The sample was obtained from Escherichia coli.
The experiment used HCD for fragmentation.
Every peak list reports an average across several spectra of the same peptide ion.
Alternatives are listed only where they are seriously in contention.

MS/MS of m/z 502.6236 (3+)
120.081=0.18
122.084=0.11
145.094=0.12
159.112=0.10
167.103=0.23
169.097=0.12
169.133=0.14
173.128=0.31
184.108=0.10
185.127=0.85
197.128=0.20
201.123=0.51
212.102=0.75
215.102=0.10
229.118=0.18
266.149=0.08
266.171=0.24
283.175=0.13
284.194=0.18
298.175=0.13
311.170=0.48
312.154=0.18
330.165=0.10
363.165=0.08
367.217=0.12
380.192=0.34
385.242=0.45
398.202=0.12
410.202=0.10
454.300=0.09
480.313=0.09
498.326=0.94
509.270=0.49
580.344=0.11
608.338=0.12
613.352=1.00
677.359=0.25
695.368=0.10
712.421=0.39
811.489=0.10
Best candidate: VPTPNVSVVDLTVR(+10) (99%)
Modified residues: a heavy SILAC label on R14
Chemical formula: C60[13C]6H114N14[15N]4O21
Explained intensity: 81%
Backbone bonds with an ion: 11 of 13
Protein: Glyceraldehyde-3-phosphate dehydrogenase A (gapA, P0A9B2)
Organism: Escherichia coli
Identified fragments:
120.081=0.18 "unassigned"
122.084=0.11 "unassigned"
145.094=0.12 "unassigned"
159.112=0.10 "unassigned"
167.103=0.23 "unassigned"
169.097=0.12 "unassigned"
169.133=0.14 "a2"
173.128=0.31 "internal TV-CO"
184.108=0.10 "internal PN-CO"
185.127=0.85 "y1"
197.128=0.20 "b2"
201.123=0.51 "internal TV"
212.102=0.75 "internal PN"
215.102=0.10 "internal VD"
229.118=0.18 "internal DL"
266.149=0.08 "unassigned"
266.171=0.24 "unassigned"
283.175=0.13 "unassigned"
284.194=0.18 "y2"
298.175=0.13 "b3"
311.170=0.48 "internal PNV"
312.154=0.18 "internal DLT-H2O"
330.165=0.10 "internal DLT"
363.165=0.08 "unassigned"
367.217=0.12 "unassigned"
380.192=0.34 "unassigned"
385.242=0.45 "y3"
398.202=0.12 "internal PNVS"
410.202=0.10 "internal PTPN"
454.300=0.09 "unassigned"
480.313=0.09 "y4-H2O"
498.326=0.94 "y4"
509.270=0.49 "b5"
580.344=0.11 "a6"
608.338=0.12 "b6"
613.352=1.00 "y5"
677.359=0.25 "b7-H2O"
695.368=0.10 "b7"
712.421=0.39 "y6"
811.489=0.10 "y7"